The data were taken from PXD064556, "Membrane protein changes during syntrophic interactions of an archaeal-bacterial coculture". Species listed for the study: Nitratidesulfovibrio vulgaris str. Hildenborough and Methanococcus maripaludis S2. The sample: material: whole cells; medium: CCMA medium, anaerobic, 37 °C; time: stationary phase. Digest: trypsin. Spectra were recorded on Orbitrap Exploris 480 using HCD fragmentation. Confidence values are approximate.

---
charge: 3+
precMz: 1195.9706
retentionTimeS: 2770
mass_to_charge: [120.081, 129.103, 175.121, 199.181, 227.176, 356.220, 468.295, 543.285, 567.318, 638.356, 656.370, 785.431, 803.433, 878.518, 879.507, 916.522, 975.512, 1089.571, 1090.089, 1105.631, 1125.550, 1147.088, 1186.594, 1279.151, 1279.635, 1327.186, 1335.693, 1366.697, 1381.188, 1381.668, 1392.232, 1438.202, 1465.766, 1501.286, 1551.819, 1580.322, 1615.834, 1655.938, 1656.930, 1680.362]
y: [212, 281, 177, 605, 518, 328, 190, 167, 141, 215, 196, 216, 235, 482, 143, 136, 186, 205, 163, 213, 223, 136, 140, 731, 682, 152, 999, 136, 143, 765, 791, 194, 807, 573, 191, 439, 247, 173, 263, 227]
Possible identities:
1. LLEAGTAFIIYTDIDRDGMQTGVNLPALEHLAK	probable
Modified residues: none
Calculated monoisotopic mass: 3584.8549 Da
Precursor mass error: +9.8 ppm
Share of listed intensity explained: 74%
Bonds covered: 15 of 32
Protein: 1-(5-phosphoribosyl)-5-[(5-phosphoribosylamino)methylideneamino] imidazole-4-carboxamide isomerase (hisA, P62353)
Observed mass: 3584.890 Da
Order taken from the database: Y11-T12, I14-D15, R16-V23, N24-L25, P26-E29, H30-K33
What each peak is:
mz,ion
468.295,y4
878.518,y8
1105.631,y10
975.512,y18++
1089.571,y20++
1147.088,y21++
1279.151,y23++
1335.693,y24++
1392.232,y25++
1465.766,y26++
1501.286,y27++
1551.819,y28++
1580.322,y29++
1615.834,y30++
1680.362,y31++
227.176,b2
356.220,b3
656.370,b7
803.433,b8
916.522,b9
129.103,y1-H2O
1327.186,y24-NH3++
567.318,b6-H2O
638.356,b7-H2O
785.431,b8-H2O
199.181,a2
120.081,F immonium